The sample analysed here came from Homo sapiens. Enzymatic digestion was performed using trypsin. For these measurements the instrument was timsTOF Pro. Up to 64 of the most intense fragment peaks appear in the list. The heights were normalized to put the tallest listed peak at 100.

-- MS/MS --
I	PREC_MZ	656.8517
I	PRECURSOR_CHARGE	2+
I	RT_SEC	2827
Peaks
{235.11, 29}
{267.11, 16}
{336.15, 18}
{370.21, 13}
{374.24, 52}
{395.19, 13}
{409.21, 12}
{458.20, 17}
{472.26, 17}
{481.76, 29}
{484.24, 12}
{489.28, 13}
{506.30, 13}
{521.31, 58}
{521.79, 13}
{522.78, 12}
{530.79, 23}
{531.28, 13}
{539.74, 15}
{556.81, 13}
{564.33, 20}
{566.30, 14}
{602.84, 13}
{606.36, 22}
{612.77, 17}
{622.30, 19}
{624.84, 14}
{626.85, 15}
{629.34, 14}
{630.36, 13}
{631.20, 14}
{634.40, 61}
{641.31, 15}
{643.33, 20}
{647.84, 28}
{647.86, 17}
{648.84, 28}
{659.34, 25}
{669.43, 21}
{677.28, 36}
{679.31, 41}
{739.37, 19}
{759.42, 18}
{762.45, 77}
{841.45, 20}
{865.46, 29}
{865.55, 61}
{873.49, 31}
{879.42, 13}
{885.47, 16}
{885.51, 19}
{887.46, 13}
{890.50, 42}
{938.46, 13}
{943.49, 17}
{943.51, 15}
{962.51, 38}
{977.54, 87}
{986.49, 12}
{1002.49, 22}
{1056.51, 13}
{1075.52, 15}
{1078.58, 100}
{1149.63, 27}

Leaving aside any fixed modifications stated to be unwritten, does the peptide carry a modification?
No.

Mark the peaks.
374.24 → y(4)
521.31 → y(5)
634.40 → y(6)
762.45 → y(7)
890.50 → y(8)
977.54 → y(9)
489.28 → y(9)^2
1078.58 → y(10)
1149.63 → y(11)
235.11 → b(2)
336.15 → b(3)
679.31 → b(6)
873.49 → y(8)-NH3
530.79 → y(10)-H2O^2
531.28 → y(10)-NH3^2
566.30 → y(11)-H2O^2
647.84 → precursor-H2O^2
370.21 → internal QQI

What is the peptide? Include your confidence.
YATSQQIFGAVK (prob. 99%)

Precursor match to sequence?
Theory gives m/z 656.8484; the error is then +5.0 ppm.

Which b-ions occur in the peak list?
b2, b3 and b6.

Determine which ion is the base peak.
At m/z 1078.58: y(10), corresponding to the last 10 residues (TSQQIFGAVK), charge 1+.

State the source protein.
MICOS complex subunit MIC27 (APOOL, Q6UXV4), residues 169 to 180.